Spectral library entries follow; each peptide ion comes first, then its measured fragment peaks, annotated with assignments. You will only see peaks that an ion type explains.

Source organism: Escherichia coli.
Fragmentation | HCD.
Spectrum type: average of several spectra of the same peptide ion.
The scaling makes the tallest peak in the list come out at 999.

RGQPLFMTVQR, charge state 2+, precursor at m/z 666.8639
• mz: 101.072, int: 112 [imm(Q)]
• mz: 112.088, int: 76 [imm(R-NH3)]
• mz: 120.082, int: 98 [imm(F)]
• mz: 157.109, int: 131 [y1-H2O]
• mz: 175.120, int: 487 [y1]
• mz: 197.105, int: 67 [b2-NH3]
• mz: 201.124, int: 60 [internal TV]
• mz: 286.153, int: 135 [y2-NH3]
• mz: 342.190, int: 75 [b3]
• mz: 457.242, int: 69 [b8-H2O²⁺]
• mz: 552.329, int: 62 [b5]
• mz: 657.861, int: 122 [prec-H2O²⁺]
• mz: 658.355, int: 999 [prec-NH3²⁺]
• mz: 699.394, int: 95 [b6]
• mz: 830.439, int: 92 [b7]
• mz: 931.489, int: 112 [b8]
• mz: 991.541, int: 184 [y8]
• mz: 1002.560, int: 82 [a9]
• mz: 1030.555, int: 152 [b9]
• mz: 1130.623, int: 72 [a10]
• mz: 1158.618, int: 166 [b10]
• mz: 1176.624, int: 158 [y10]
ID confidence: secure, 99%

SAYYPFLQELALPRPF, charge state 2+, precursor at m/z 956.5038
• mz: 136.077, int: 699 [imm(Y)]
• mz: 159.078, int: 45 [b2]
• mz: 233.130, int: 53 [internal YP-CO]
• mz: 245.132, int: 150 [y2-H2O]
• mz: 261.125, int: 51 [internal YP]
• mz: 263.141, int: 51 [y2]
• mz: 322.142, int: 482 [b3]
• mz: 358.216, int: 79 [internal PFL]
• mz: 486.278, int: 73 [internal PFLQ]
• mz: 516.297, int: 474 [y4]
• mz: 615.319, int: 65 [internal PFLQE]
• mz: 629.382, int: 229 [y5]
• mz: 700.420, int: 210 [y6]
• mz: 714.413, int: 107 [y12²⁺]
• mz: 728.405, int: 48 [internal PFLQEL]
• mz: 795.940, int: 69 [y13²⁺]
• mz: 813.508, int: 153 [y7]
• mz: 942.549, int: 178 [y8]
• mz: 1053.582, int: 43 [y9-NH3]
• mz: 1070.607, int: 266 [y9]
• mz: 1183.693, int: 167 [y10]
• mz: 1330.764, int: 116 [y11]
• mz: 1427.816, int: 999 [y12]
• mz: 1590.876, int: 68 [y13]
ID confidence: secure, 99%

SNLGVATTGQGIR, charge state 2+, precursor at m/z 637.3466
• mz: 175.119, int: 162 [y1]
• mz: 185.056, int: 55 [b2-NH3]
• mz: 202.082, int: 759 [b2]
• mz: 298.139, int: 73 [b3-NH3]
• mz: 315.166, int: 259 [b3]
• mz: 354.177, int: 68 [b4-H2O]
• mz: 355.162, int: 155 [b4-NH3]
• mz: 372.187, int: 210 [b4]
• mz: 443.262, int: 85 [a5]
• mz: 454.230, int: 68 [b5-NH3]
• mz: 471.257, int: 75 [b5]
• mz: 530.305, int: 170 [y5]
• mz: 631.354, int: 166 [y6]
• mz: 732.400, int: 431 [y7]
• mz: 786.411, int: 48 [y8-NH3]
• mz: 803.437, int: 999 [y8]
• mz: 902.503, int: 224 [y9]
• mz: 959.526, int: 645 [y10]
• mz: 1072.601, int: 96 [y11]
ID confidence: secure, 99%